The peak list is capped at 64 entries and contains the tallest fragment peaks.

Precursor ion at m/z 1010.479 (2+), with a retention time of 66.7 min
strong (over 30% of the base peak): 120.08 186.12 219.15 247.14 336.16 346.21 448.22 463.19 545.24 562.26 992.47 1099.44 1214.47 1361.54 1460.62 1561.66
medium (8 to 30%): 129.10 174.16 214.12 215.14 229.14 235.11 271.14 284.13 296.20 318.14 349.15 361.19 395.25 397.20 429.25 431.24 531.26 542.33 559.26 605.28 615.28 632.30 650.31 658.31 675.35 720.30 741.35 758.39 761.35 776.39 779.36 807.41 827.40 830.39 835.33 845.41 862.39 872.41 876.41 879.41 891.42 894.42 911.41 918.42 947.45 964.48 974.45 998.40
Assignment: FVVLTVFDTYDDDDEVK - high, 99%
PTMs: none
Molecular formula: C92H134N18O33
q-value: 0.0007
Precursor neutral mass: 2018.943 Da
Marked peaks: y5 at 605.28, y6 +D at 720.30, y7 +D at 835.33, y8 +Y at 998.40, y9 +T at 1099.44, y10 +D at 1214.47, y11 +F at 1361.54, y12 +V at 1460.62, y13 +T at 1561.66, b2 +FV at 247.14, b3 +V at 346.21, y1-H2O at 129.10, b2-H2O at 229.14, b5-H2O at 542.33, a2 at 219.15, immonium F at 120.08

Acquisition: Proteolysis was carried out with trypsin.